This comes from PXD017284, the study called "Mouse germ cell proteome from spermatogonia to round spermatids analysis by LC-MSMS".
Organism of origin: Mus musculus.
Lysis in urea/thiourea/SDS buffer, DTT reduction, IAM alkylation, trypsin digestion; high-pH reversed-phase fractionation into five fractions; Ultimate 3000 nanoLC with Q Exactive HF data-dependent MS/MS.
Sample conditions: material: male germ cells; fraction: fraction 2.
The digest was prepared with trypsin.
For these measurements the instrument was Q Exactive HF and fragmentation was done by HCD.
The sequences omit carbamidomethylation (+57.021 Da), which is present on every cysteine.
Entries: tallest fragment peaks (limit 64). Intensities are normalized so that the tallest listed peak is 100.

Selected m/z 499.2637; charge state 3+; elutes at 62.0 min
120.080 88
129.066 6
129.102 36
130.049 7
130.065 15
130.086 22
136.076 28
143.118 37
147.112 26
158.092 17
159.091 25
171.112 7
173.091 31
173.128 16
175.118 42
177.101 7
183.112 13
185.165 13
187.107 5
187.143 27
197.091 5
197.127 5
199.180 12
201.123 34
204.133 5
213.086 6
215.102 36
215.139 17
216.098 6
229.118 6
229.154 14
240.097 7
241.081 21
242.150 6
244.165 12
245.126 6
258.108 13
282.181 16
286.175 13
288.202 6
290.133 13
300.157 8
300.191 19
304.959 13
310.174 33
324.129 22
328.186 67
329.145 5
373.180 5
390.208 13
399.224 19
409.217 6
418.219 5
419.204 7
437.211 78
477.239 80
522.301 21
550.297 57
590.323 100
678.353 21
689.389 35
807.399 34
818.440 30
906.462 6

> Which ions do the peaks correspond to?
590.323	y5
477.239	y4
437.211	b4
550.297	b5
175.118	y1
689.389	y6
807.399	b7
818.440	y7
324.129	b3
678.353	b6
522.301	a5
300.191	internal VIS
158.092	y1-NH3
282.181	internal VIS-H2O
390.208	y3
419.204	b4-H2O
409.217	a4
245.126	y2-NH3
906.462	b8
373.180	y3-NH3

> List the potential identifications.
HN(+0.98)ALIQEVISQSR - 98%

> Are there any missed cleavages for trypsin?
No, none.